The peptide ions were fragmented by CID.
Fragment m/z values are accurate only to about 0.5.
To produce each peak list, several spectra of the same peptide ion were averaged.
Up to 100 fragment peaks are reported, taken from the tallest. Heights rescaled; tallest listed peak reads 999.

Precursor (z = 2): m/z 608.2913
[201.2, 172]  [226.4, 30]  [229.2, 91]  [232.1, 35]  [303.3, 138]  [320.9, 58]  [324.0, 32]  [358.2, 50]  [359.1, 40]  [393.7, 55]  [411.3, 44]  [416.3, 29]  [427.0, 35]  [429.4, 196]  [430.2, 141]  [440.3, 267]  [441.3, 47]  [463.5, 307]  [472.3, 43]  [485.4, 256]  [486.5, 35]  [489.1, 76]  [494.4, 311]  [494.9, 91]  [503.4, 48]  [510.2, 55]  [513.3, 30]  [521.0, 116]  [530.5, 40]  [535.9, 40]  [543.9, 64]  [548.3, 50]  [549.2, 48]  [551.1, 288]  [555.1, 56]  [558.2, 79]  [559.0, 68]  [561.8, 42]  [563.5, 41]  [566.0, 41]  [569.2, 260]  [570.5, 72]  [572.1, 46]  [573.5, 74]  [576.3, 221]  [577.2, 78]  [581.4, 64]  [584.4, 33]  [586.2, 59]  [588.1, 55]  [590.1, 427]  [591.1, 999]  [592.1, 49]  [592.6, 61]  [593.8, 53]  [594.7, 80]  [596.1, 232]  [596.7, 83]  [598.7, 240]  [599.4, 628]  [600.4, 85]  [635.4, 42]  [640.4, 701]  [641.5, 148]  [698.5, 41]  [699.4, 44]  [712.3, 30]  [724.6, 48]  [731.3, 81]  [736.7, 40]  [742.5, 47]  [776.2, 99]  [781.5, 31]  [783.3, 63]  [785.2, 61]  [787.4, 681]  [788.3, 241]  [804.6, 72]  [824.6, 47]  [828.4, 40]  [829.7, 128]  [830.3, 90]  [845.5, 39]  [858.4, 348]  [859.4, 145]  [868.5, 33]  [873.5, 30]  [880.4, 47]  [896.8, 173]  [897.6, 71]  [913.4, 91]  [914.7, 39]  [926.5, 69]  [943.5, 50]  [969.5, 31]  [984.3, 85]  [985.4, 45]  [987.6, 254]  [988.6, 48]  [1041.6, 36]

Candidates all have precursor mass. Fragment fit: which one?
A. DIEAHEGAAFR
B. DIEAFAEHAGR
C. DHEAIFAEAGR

B fits best.

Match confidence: confident, 99%
Labelled peaks:
  201.2 a2
  229.2 b2
  232.1 y2
  303.3 y3
  358.2 b3
  411.3 b4-18
  429.4 b4
  440.3 y4
  441.3 y4 iso1
  485.4 y9-18(2+)
  494.4 y9(2+)
  551.1 y10(2+)
  569.2 y5
  576.3 b5
  577.2 b5 iso1
  599.4 prec-18(2+)
  640.4 y6
  641.5 y6 iso1
  776.2 b7
  787.4 y7
  788.3 y7 iso1
  858.4 y8
  859.4 y8 iso1
  913.4 b8
  969.5 y9-18
  984.3 b9
  985.4 b9 iso1
  987.6 y9
  988.6 y9 iso1
  1041.6 b10